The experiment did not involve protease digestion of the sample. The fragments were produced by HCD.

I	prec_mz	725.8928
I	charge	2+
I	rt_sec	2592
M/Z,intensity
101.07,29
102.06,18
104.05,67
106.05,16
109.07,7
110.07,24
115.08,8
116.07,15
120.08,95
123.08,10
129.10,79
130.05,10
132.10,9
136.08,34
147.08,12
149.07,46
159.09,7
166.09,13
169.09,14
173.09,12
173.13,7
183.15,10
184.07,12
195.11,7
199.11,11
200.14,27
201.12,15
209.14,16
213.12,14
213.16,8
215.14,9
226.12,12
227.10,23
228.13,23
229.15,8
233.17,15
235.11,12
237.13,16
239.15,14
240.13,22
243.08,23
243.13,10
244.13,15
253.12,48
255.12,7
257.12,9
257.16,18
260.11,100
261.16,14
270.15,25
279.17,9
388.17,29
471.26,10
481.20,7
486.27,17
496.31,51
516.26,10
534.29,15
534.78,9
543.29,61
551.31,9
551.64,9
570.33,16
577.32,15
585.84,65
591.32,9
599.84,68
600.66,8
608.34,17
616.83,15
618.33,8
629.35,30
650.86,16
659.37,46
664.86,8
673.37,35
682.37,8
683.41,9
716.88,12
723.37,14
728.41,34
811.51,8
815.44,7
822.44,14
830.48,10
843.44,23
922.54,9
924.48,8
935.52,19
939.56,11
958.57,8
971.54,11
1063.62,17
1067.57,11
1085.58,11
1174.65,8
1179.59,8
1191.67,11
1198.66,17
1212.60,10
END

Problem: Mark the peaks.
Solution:
  106.05 y_1
  253.12 y_2
  608.34 y_5
  723.37 y_6
  822.44 y_7
  935.52 y_8
  1063.62 y_9
  1191.67 y_10
  260.11 b_2
  388.17 b_3
  516.26 b_4
  629.35 b_5
  728.41 b_6
  843.44 b_7
  971.54 b_8
  486.27 b_8 2+
  1085.58 b_9
  543.29 b_9 2+
  1198.66 b_10
  599.84 b_10 2+
  673.37 b_11 2+
  235.11 y_2-H2O
  1174.65 y_10-NH3
  243.08 b_2-NH3
  1067.57 b_9-H2O
  534.29 b_9-H2O 2+
  534.78 b_9-NH3 2+
  664.86 b_11-NH3 2+
  815.44 a_7
  716.88 precursor-H2O 2+
  200.14 int(NI-CO)
  213.16 int(LV)
  228.13 int(NI)
  233.17 int(IF-CO)
  244.13 int(DK)
  257.12 int(QQ)
  257.16 int(QK)
  261.16 int(IF)
  471.26 int(DKNI)
  101.07 imm Q
  104.05 imm M
  120.08 imm F

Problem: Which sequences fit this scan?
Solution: MQQKLVDKNIFS (prob. 99%)